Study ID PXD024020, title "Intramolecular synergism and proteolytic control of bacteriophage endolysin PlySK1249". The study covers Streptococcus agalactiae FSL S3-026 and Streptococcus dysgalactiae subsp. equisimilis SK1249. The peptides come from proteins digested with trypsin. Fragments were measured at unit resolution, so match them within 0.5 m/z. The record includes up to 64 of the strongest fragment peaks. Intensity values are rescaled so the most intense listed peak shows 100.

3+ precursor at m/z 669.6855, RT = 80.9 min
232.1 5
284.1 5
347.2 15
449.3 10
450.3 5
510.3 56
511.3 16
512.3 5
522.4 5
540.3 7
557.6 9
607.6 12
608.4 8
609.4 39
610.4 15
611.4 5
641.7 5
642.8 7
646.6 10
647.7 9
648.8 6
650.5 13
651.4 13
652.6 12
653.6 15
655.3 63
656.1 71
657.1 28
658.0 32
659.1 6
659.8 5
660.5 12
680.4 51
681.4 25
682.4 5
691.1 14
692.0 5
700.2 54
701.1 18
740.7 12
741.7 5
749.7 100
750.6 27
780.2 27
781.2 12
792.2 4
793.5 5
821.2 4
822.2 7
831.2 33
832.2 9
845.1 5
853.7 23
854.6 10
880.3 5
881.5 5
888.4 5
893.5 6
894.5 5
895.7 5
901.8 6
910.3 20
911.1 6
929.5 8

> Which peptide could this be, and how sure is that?
STIFPSFIGYTIAVYDGR
P(correct): 90%
Runners-up: none close

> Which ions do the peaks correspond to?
{"y2": 232.1, "b3-H2O": 284.1, "y3": 347.2, "b4": 449.3, "y4": 510.3, "y4 13C": 511.3, "b10^2 or y10^2": 557.6, "y5": 609.4, "y5 13C": 610.4, "y6": 680.4, "y6 13C": 681.4, "b13-H2O^2": 691.1, "b13^2": 700.2, "b14^2": 749.7, "y7": 793.5, "b15^2": 831.2, "y15^2": 853.7, "b8": 893.5, "y16^2": 910.3}

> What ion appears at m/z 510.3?
m/z 510.3 is identified as y4, representing the last 4 residues (YDGR), charge 1+.

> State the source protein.
Small ribosomal subunit protein uS19 (rpsS, P66499, Streptococcus agalactiae), residues 38 to 55.